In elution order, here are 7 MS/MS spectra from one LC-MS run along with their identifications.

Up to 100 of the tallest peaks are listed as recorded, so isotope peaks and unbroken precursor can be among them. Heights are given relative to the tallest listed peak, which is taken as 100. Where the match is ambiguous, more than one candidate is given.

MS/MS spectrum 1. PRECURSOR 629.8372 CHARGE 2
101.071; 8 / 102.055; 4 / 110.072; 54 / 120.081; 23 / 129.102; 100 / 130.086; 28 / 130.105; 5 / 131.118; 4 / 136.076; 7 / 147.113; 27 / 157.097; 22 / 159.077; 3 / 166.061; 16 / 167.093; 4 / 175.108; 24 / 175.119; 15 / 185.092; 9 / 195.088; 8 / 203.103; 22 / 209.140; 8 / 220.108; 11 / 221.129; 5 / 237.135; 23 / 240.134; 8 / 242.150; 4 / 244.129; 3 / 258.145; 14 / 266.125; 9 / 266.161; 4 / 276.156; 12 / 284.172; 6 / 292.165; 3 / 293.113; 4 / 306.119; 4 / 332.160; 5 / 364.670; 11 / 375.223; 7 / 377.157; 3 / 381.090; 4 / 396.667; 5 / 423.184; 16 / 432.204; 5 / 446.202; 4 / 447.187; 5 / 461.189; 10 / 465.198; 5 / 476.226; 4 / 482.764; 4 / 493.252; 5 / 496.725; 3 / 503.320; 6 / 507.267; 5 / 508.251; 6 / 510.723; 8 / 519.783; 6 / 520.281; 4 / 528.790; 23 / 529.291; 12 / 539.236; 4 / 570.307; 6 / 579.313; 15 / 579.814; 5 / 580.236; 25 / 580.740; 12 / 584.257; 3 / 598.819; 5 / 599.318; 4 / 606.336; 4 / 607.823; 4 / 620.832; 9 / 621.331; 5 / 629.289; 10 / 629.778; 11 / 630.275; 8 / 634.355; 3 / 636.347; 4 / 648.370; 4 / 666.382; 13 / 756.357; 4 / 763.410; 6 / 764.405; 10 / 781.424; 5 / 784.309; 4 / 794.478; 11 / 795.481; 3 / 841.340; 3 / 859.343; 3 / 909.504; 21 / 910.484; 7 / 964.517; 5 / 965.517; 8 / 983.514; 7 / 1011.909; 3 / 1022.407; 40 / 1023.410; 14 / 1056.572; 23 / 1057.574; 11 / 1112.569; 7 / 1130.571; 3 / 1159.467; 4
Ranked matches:
- TTFDKYKVEK [99%]
Chemical formula: C58H91N13O18; Share of listed intensity explained: 49%; Bond coverage: 9 of 9; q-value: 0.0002
Ions assigned:
102.055	imm E
120.081	imm F
129.102	y1-H2O
130.086	y1-NH3
130.105	y1-H2O 13C
136.076	imm Y
147.113	y1
175.108	a2
185.092	b2-H2O
203.103	b2
258.145	y2-H2O
276.156	y2
332.160	b3-H2O
375.223	y3
447.187	b4-H2O
465.198	b4
503.320	y4
519.783	y8-H2O 2+
520.281	y8-H2O 2+ 13C
528.790	y8 2+
529.291	y8 2+ 13C
570.307	y9-H2O 2+
579.313	y9 2+
579.814	y9 2+ 13C
620.832	p-H2O 2+
621.331	p-H2O 2+ 13C
648.370	y5-H2O
666.382	y5
756.357	b6
794.478	y6
795.481	y6 13C
909.504	y7
965.517	b8-H2O
983.514	b8
1056.572	y8
1057.574	y8 13C
1112.569	b9

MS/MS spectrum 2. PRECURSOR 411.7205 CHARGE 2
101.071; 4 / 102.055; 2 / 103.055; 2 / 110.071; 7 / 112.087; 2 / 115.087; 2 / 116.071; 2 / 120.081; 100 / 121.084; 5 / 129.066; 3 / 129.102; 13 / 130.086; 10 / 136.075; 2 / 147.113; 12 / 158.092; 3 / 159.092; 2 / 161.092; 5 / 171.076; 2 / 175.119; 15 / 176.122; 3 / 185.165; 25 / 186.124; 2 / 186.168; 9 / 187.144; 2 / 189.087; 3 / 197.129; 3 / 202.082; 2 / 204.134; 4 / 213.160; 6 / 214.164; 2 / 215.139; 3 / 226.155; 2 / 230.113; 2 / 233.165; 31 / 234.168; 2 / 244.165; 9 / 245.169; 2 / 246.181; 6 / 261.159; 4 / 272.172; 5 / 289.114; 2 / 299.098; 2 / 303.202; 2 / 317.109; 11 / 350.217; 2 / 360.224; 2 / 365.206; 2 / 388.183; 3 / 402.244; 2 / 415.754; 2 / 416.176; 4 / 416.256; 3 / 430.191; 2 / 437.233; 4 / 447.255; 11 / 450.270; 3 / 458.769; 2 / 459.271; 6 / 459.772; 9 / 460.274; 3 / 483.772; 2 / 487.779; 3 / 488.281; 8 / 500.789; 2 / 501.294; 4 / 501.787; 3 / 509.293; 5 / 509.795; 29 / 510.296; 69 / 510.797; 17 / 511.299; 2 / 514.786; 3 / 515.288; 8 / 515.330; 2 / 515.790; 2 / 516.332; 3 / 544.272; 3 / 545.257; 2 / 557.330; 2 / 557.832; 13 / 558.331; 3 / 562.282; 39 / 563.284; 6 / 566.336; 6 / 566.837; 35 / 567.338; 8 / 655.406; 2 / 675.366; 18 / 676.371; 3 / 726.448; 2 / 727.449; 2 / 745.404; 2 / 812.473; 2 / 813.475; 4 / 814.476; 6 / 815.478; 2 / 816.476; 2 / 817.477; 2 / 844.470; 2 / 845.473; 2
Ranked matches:
- FLDSNVK [98%]
Chemical formula: C37H59N9O12; Share of listed intensity explained: 39%; Bond coverage: 6 of 6; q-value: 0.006
Ions assigned:
120.081	imm F
121.084	imm F 13C
129.102	y1-H2O
130.086	y1-NH3
147.113	y1
233.165	a2
234.168	a2 13C
246.181	y2
261.159	b2
299.098	internal DSN-H2O
317.109	internal DSN
360.224	y3
416.176	internal DSNV
430.191	internal LDSN
447.255	y4
544.272	y5-H2O
545.257	y5-NH3
562.282	y5
563.284	y5 13C
675.366	y6
676.371	y6 13C

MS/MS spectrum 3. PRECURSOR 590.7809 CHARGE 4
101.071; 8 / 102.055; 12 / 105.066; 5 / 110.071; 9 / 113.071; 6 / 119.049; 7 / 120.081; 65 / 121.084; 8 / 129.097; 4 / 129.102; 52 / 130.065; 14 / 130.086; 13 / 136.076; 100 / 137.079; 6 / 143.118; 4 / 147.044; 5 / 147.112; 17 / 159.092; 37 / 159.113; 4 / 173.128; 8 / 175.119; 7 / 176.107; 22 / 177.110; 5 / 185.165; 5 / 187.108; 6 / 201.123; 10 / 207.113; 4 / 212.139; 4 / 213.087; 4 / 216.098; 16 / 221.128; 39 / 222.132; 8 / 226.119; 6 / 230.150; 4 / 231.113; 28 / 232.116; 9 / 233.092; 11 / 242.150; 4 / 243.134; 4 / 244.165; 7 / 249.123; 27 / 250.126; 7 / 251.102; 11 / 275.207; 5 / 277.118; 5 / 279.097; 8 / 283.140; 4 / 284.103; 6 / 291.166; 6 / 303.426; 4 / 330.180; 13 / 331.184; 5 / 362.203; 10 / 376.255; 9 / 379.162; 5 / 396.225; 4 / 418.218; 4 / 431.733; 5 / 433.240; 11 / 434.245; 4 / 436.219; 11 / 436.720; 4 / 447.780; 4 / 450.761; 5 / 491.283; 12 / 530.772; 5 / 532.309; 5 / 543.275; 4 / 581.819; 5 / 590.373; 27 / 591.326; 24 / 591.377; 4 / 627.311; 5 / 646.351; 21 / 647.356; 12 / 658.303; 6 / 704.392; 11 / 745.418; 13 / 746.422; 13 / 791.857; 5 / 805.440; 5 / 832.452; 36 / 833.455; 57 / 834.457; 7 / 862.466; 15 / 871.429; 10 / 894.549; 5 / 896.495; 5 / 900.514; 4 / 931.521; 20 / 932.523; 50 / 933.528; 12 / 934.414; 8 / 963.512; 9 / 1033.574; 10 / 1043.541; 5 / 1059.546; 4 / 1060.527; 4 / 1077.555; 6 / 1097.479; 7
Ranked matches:
- YDGDKIEFEWNTGTNVDTKK [99%]
Chemical formula: C104H154N26O37; Share of listed intensity explained: 35%; Bond coverage: 11 of 19; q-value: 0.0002
Ions assigned:
102.055	imm E
120.081	imm F
121.084	imm F 13C
129.102	y1-H2O
130.086	y1-NH3
136.076	imm Y
137.079	imm Y 13C
147.112	y1
159.092	imm W
251.102	a2
275.207	y2
279.097	b2
376.255	y3
431.733	y8 2+
491.283	y4
530.772	y10-NH3 2+
704.392	y6
805.440	y7
862.466	y8
963.512	y9
1059.546	y10-H2O
1060.527	y10-NH3
1077.555	y10
1097.479	b9
Probable co-eluting peptide: FTVSVNVAAGSK/2 at m/z 590.32, with b2 249.123, y3 291.166, y4 362.203, y5 433.240, y6 532.309, y7 646.351, y8 745.418, y9 832.452, y10 931.521

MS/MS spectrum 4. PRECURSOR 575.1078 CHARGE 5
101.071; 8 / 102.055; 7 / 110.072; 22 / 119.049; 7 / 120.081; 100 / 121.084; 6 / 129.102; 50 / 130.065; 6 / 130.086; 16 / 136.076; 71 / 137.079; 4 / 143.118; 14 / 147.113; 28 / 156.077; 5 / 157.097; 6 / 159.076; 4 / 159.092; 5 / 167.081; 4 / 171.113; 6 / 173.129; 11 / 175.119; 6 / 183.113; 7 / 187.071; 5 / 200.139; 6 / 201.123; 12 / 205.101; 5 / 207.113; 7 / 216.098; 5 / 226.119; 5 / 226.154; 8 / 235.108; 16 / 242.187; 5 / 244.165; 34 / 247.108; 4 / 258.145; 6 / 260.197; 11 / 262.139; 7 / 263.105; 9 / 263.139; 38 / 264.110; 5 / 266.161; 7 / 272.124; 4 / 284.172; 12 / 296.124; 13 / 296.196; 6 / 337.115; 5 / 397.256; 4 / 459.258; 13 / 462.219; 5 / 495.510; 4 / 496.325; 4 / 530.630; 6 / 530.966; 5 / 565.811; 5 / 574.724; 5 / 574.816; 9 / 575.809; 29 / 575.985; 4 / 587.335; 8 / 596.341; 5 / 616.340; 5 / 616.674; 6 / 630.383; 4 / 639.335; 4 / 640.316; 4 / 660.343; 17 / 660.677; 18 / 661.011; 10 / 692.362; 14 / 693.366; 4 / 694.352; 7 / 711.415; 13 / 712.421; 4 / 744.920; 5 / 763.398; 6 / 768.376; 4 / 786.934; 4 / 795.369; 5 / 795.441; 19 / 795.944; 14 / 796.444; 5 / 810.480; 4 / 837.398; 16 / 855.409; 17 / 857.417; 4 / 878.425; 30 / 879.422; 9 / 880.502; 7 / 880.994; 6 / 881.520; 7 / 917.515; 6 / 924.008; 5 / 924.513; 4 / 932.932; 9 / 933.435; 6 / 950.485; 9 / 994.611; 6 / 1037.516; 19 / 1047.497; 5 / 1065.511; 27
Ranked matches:
- KIFTSDADFSGITNDHKLAVSQVIHK [99%]
Chemical formula: C128H203N35O40; Share of listed intensity explained: 42%; Bond coverage: 17 of 25; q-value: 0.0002
Ions assigned:
101.071	imm Q
110.072	imm H
120.081	imm F
121.084	imm F 13C
129.102	y1-H2O
130.086	y1-NH3
147.113	y1
242.187	b2
258.145	internal SGI
266.161	y2-H2O
284.172	y2
397.256	y3
496.325	y4
530.630	y14 3+
530.966	y14 3+ 13C
587.335	y16 3+
616.340	y17 3+
616.674	y17 3+ 13C
630.383	y11 2+
692.362	b6
693.366	b6 13C
711.415	y6
712.421	y6 13C
744.920	y13 2+
763.398	b7
786.934	y14-NH3 2+
795.441	y14 2+
795.944	y14 2+ 13C
796.444	y14 2+ 13C2
810.480	y7
878.425	b8
879.422	b8 13C
880.502	y16 2+
881.520	y8
924.008	y17 2+
924.513	y17 2+ 13C
994.611	y9

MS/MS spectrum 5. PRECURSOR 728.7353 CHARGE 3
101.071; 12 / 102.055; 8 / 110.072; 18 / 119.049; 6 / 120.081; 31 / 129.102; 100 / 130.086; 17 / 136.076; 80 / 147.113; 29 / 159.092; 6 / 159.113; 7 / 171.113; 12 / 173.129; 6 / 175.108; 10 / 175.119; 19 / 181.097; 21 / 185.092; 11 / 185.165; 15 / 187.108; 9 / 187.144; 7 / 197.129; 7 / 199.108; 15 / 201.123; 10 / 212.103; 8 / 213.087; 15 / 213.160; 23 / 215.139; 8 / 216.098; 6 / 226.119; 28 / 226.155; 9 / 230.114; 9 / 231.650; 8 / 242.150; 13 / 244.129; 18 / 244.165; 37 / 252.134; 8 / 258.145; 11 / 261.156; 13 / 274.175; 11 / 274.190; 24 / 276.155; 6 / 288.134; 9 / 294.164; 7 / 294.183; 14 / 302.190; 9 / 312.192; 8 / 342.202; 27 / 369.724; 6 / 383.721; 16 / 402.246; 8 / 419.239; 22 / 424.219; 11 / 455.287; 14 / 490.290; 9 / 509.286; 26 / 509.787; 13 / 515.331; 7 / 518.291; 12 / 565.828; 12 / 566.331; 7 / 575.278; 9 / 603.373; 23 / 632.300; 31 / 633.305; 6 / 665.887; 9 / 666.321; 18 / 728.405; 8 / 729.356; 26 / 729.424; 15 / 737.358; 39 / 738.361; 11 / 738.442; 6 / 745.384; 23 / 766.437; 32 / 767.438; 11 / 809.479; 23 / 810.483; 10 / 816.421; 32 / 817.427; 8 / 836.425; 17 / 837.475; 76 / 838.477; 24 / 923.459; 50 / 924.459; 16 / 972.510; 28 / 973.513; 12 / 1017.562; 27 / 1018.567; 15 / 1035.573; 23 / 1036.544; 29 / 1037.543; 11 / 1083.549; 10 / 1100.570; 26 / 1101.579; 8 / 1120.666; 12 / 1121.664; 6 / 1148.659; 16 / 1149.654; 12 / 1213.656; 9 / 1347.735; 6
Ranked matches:
- RHPVLYAPTILSVANQYNK [99%]
Chemical formula: C100H158N28O27; Share of listed intensity explained: 65%; Bond coverage: 14 of 18; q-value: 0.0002
Ions assigned:
101.071	imm Q
110.072	imm H
129.102	y1-H2O
130.086	y1-NH3
136.076	imm Y
147.113	y1
171.113	internal VA
173.129	internal LS-CO
181.097	internal PT-H2O
185.165	internal VL-CO
187.108	b3-H2O 2+
187.144	internal TI-CO
197.129	internal PV
199.108	internal PT
201.123	internal LS
213.160	internal VL
215.139	internal TI
244.129	y2-NH3
258.145	internal SVA
261.156	y2
276.155	b2-H2O
294.164	b2
294.183	internal PTI-H2O
302.190	b5 2+
312.192	internal PTI
383.721	b6 2+
419.239	b7 2+
424.219	y3
490.290	b4
509.286	b9-H2O 2+
509.787	b9-H2O 2+ 13C
518.291	b9 2+
565.828	b10-H2O 2+
566.331	b10-H2O 2+ 13C
603.373	b5
665.887	b12-H2O 2+
666.321	y5
737.358	y6
738.361	y6 13C
738.442	a6
766.437	b6
767.438	b6 13C
809.479	a7
810.483	a7 13C
836.425	y7
837.475	b7
838.477	b7 13C
923.459	y8
924.459	y8 13C
1017.562	b9-H2O
1018.567	b9-H2O 13C
1035.573	b9
1036.544	y9
1037.543	y9 13C
1120.666	a10
1121.664	a10 13C
1148.659	b10
1149.654	b10 13C
1347.735	y12

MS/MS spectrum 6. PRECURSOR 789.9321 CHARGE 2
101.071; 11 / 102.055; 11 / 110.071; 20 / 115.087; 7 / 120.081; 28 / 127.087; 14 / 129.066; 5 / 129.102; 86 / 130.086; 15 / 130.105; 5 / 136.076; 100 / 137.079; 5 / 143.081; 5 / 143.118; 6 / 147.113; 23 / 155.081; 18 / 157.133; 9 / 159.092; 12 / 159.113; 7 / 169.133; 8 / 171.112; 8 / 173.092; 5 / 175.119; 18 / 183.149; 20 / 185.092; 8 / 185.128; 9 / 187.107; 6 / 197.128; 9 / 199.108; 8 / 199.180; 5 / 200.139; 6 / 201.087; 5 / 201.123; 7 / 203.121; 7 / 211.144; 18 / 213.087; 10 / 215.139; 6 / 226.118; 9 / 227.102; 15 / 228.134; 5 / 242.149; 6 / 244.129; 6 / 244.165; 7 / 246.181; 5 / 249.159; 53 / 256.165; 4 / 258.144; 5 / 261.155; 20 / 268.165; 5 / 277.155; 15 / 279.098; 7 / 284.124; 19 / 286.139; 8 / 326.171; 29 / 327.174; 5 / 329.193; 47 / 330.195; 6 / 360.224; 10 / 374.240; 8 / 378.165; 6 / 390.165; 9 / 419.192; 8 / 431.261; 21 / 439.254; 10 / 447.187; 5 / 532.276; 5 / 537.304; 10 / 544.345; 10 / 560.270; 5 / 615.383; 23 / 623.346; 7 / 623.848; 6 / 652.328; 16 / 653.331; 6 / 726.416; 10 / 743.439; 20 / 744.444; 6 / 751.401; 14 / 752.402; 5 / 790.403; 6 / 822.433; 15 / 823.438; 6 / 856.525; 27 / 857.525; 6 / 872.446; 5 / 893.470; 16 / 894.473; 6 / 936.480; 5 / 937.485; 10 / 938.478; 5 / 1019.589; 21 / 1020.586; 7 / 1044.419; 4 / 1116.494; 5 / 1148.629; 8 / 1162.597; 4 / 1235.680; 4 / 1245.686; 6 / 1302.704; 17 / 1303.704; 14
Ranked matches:
- YLGPEYLQAIANVK [99%]
Chemical formula: C74H115N17O21; Share of listed intensity explained: 48%; Bond coverage: 12 of 13; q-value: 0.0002
Ions assigned:
101.071	imm Q
102.055	imm E
129.102	y1-H2O
130.086	y1-NH3
130.105	y1-H2O 13C
136.076	imm Y
137.079	imm Y 13C
147.113	y1
246.181	y2
249.159	a2
256.165	internal AIA
268.165	internal LGP
277.155	b2
284.124	internal GPE
360.224	y3
390.165	internal PEY
431.261	y4
447.187	internal GPEY
532.276	a5
544.345	y5
560.270	b5
615.383	y6
623.346	y11 2+
623.848	y11 2+ 13C
726.416	y7-NH3
743.439	y7
744.444	y7 13C
856.525	y8
857.525	y8 13C
1019.589	y9
1020.586	y9 13C
1148.629	y10
1245.686	y11
1302.704	y12
1303.704	y12 13C

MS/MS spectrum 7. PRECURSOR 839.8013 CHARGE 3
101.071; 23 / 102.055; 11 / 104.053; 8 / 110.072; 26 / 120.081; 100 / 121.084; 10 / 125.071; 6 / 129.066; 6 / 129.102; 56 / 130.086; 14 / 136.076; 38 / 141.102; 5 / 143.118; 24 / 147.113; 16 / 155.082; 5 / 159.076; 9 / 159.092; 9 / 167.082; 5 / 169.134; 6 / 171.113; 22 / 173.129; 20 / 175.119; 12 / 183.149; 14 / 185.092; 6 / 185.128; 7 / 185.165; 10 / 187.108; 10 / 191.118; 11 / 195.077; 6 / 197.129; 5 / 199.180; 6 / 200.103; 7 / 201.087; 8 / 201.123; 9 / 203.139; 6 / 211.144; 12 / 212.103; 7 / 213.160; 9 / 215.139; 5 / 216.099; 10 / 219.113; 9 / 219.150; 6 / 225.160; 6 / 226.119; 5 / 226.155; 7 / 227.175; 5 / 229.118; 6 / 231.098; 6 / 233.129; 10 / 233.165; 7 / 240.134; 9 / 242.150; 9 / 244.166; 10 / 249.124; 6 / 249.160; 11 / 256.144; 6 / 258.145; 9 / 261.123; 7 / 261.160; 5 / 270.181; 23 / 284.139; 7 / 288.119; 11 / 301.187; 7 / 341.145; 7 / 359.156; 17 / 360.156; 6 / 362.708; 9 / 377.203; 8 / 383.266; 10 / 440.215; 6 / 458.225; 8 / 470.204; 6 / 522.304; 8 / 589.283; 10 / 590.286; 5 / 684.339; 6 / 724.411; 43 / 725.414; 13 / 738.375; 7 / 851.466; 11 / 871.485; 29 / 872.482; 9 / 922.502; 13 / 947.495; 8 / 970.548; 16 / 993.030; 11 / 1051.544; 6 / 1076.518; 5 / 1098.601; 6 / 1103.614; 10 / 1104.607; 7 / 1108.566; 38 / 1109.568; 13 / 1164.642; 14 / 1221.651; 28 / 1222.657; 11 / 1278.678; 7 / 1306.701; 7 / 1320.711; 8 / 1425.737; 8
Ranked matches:
- AVSVGTAVHIIEELQVFPAGQPVR [90%]
Chemical formula: C114H185N31O33; Share of listed intensity explained: 32%; Bond coverage: 8 of 23; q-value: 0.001
Ions assigned:
101.071	imm Q
102.055	imm E
110.072	imm H
120.081	imm F
121.084	imm F 13C
143.118	a2
171.113	b2
175.119	y1
226.119	internal PAG
240.134	b3-H2O
258.145	b3
362.708	y7 2+
724.411	y7
725.414	y7 13C
871.485	y8
872.482	y8 13C
970.548	y9
1098.601	y10
1306.701	b13
Probable co-eluting peptide: SAEAVLGEALTDFSLR/2 at m/z 839.94, with b2 159.076, b3 288.119, b4 359.156, b5 458.225, y4 522.304, y6 738.375, y7 851.466, y8 922.502, y9 1051.544, y10 1108.566, y11 1221.651, y12 1320.711

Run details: enzyme=trypsin. The peptides were measured on Q Exactive HF-X.